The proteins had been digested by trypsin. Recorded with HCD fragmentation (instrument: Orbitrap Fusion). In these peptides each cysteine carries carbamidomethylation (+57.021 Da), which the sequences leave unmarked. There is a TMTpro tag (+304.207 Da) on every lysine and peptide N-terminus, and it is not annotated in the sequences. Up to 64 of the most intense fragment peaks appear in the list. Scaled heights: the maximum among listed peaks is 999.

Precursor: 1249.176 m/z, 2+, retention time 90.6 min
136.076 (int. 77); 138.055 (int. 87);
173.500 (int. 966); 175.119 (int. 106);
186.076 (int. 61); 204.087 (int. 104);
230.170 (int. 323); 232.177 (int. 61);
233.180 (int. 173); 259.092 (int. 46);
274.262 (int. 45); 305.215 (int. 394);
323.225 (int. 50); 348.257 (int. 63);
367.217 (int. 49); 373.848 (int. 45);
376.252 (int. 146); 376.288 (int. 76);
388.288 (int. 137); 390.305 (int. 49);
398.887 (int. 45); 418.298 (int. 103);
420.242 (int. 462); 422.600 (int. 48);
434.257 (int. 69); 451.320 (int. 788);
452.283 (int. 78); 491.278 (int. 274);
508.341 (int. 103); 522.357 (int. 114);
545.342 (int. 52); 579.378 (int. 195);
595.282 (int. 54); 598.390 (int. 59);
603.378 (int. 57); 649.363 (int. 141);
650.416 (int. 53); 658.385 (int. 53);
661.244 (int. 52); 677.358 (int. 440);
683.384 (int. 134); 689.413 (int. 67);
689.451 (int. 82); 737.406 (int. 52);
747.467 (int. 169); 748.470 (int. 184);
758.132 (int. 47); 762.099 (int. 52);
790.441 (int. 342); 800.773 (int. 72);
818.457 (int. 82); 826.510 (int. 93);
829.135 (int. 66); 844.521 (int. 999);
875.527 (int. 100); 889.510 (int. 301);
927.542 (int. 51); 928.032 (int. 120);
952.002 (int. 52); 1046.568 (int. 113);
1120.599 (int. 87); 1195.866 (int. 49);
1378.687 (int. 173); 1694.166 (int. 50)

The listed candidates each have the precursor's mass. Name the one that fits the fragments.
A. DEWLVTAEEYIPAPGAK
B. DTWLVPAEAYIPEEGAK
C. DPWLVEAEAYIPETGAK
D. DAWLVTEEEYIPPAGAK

D, i.e. DAWLVTEEEYIPPAGAK. Matched b and y ions per candidate: 6 for A, 4 for B, 4 for C and 11 for D.

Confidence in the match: 99%
Peaks accounted for:
- y6, 844.521
- y1, 451.320
- b1, 420.242
- b3, 677.358
- tag ion, 305.215
- b4, 790.441
- b5, 889.510
- b2, 491.278
- y3, 579.378
- y5, 747.467
- a3, 649.363
- y2, 522.357
- immonium Y, 136.076
- y4, 650.416
- internal-EE, 259.092